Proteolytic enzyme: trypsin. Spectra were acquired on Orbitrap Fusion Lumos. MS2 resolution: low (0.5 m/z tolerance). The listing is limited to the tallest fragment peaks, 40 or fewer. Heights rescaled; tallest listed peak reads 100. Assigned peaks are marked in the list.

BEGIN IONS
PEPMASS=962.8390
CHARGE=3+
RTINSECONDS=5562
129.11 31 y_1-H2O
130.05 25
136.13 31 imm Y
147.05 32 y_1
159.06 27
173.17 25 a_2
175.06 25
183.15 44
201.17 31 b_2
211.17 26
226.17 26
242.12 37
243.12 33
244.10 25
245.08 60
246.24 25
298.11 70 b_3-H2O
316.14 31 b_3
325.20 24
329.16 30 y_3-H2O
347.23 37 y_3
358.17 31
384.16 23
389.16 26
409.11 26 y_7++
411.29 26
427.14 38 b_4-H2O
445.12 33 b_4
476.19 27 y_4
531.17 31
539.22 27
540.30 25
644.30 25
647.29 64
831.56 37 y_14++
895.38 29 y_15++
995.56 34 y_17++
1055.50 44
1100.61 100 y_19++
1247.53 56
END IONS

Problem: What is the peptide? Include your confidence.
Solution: EADELEPLSIQPIYRPFAPMIETVK [0.99]

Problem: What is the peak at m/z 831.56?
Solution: You are looking at y_14++ at m/z 831.56, which corresponds to the last 14 residues (PIYRPFAPMIETVK), charge 2+.

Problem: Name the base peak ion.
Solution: The peak at m/z 1100.61 is assigned to y_19++, which represents the last 19 residues (PLSIQPIYRPFAPMIETVK), charge 2+.